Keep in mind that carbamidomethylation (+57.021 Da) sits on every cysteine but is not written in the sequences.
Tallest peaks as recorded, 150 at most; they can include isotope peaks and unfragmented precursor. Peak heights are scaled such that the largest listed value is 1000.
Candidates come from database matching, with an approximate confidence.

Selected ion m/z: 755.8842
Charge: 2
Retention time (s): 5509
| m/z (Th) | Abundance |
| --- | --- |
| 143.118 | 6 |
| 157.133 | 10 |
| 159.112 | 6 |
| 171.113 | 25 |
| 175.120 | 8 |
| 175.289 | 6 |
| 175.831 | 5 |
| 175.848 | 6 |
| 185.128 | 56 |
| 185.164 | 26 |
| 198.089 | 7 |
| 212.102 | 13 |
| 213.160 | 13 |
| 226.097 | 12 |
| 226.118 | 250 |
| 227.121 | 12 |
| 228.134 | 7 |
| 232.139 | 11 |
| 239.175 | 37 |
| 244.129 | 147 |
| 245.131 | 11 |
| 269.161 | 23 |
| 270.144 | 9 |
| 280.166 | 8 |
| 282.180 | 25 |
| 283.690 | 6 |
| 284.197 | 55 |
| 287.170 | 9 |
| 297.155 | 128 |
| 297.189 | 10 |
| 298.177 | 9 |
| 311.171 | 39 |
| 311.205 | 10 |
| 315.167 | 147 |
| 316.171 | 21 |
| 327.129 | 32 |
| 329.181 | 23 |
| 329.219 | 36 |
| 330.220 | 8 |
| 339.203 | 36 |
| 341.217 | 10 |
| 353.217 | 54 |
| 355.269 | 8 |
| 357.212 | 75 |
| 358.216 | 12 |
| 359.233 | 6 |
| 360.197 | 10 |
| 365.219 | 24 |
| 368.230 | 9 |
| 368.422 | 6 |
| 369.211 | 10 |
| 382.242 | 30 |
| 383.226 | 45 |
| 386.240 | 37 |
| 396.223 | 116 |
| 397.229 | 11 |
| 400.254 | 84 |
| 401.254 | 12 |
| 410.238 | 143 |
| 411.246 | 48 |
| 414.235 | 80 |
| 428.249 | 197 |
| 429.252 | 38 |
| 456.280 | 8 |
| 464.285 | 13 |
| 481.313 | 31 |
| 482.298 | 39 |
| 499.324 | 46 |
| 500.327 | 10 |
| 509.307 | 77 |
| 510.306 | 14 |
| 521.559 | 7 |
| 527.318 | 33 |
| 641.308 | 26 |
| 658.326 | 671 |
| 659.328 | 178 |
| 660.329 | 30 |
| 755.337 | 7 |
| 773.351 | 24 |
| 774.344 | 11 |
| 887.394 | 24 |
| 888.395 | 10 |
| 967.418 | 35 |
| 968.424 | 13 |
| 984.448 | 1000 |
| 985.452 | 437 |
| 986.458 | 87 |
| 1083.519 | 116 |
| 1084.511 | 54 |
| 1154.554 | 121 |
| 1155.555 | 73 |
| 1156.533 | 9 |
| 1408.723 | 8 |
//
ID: GSVIAVPNDPSNQGR
Assignment confidence: high
Not ruled out: nothing close
Theoretical neutral mass: 1509.7536 Da
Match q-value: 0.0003
Measured neutral mass: 1509.754 Da
Residues the ladder does not order: G1-V3, P10-N12
Fragment matches: 175.120 = y1, 232.139 = y2, 360.197 = y3, 658.326 = y6, 773.351 = y7, 887.394 = y8, 984.448 = y9, 1083.519 = y10, 1154.554 = y11, 244.129 = b3, 357.212 = b4, 428.249 = b5, 527.318 = b6, 967.418 = y9-NH3, 226.118 = b3-H2O, 339.203 = b4-H2O, 410.238 = b5-H2O, 509.307 = b6-H2O, 329.219 = a4, 400.254 = a5, 499.324 = a6, 143.118 = int AV-CO, 157.133 = int IA-CO, 171.113 = int AV, 185.128 = int IA, 185.164 = int VI-CO, 212.102 = int PN, 213.160 = int VI, 284.197 = int VIA, 311.171 = int VPN, 327.129 = int PND, 227.121 = b3-H2O 13C, 245.131 = b3 13C, 330.220 = a4 13C, 358.216 = b4 13C, 401.254 = a5 13C, 429.252 = b5 13C, 500.327 = a6 13C, 510.306 = b6-H2O 13C, 659.328 = y6 13C, 660.329 = y6 13C2, 888.395 = y8 13C, 968.424 = y9-NH3 13C, 985.452 = y9 13C, 986.458 = y9 13C2, 1155.555 = y11 13C

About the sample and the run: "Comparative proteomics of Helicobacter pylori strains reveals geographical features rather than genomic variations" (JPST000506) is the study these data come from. Sample details: organism: Helicobacter pylori. Enzyme: trypsin.